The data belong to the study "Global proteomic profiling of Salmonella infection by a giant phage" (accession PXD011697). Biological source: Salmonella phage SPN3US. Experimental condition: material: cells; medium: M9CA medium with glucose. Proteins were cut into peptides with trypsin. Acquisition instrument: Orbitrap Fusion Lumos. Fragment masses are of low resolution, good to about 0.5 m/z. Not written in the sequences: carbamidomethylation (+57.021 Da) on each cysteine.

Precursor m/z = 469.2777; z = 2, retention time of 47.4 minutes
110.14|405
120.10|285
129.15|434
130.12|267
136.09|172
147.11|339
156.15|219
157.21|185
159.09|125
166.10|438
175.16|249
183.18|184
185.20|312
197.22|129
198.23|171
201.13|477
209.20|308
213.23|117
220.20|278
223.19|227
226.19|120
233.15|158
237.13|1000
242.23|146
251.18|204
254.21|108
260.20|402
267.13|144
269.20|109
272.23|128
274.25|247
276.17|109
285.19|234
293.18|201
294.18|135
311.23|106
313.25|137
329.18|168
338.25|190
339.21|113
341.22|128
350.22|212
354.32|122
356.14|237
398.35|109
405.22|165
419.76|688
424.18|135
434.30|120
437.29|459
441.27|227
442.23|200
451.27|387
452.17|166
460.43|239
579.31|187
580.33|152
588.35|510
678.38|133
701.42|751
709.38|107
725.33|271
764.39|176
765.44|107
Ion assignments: {"110.14": "H immonium", "129.15": "y_1-H2O", "147.11": "y_1", "209.20": "a_2", "237.13": "b_2", "242.23": "y_2-H2O", "260.20": "y_2", "350.22": "b_3", "419.76": "y_8++", "460.43": "parent-H2O++", "588.35": "y_6", "678.38": "b_7", "701.42": "y_7"}
Candidate sequences:
  VHIGAAELK - near certain, 99%
PTMs: none
Calculated mass: 936.5393 Da
Precursor error: +1.7 ppm